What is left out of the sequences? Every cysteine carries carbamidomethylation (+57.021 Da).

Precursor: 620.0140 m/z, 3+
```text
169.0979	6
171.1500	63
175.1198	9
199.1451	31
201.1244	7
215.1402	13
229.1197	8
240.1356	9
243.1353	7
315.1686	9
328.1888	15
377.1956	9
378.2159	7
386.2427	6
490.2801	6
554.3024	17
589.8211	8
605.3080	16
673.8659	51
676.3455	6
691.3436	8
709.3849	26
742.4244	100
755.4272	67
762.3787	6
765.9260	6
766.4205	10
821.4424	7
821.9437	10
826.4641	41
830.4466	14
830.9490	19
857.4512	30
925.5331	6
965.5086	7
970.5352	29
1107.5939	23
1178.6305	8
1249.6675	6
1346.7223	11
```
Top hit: VVEIAPAAHLDPQLQTR 99%
Mods: none; Chemical formula: C82H136N24O25; Calculated monoisotopic mass: 1857.0108 Da; Intensity explained: 78%; Protein: Pyruvate carboxylase (PC, A0A6J2BZN5); Position in protein: 286-302; Organism: Zalophus californianus; Order not shown by the fragments: P12-T16
Annotation:
```text
169.0979	6 <int AP>
171.1500	63 <a_2>
175.1198	9 <y_1>
199.1451	31 <b_2>
201.1244	7 <int VE-CO>
215.1402	13 <int EI-CO>
229.1197	8 <int VE>
240.1356	9 <int APA>
243.1353	7 <int EI>
315.1686	9 <?>
328.1888	15 <b_3>
377.1956	9 <int PAAH>
378.2159	7 <?>
386.2427	6 <?>
490.2801	6 <int PAAHL>
554.3024	17 <y_9^2+>
589.8211	8 <y_10^2+>
605.3080	16 <int PAAHLD>
673.8659	51 <y_12^2+>
676.3455	6 <?>
691.3436	8 <?>
709.3849	26 <y_13^2+>
742.4244	100 <y_6>
755.4272	67 <?>
762.3787	6 <?>
765.9260	6 <y_14^2+>
766.4205	10 <y_14^2+ 13C>
821.4424	7 <y_15-H2O^2+>
821.9437	10 <y_15-H2O^2+ 13C>
826.4641	41 <?>
830.4466	14 <y_15^2+>
830.9490	19 <y_15^2+ 13C>
857.4512	30 <y_7>
925.5331	6 <?>
965.5086	7 <?>
970.5352	29 <y_8>
1107.5939	23 <y_9>
1178.6305	8 <y_10>
1249.6675	6 <y_11>
1346.7223	11 <y_12>
```

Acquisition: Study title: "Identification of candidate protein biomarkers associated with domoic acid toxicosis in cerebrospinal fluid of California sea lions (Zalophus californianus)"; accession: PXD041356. In terms of species, the sample is from Zalophus californianus. The protease here was trypsin. Recorded on Orbitrap Fusion Lumos.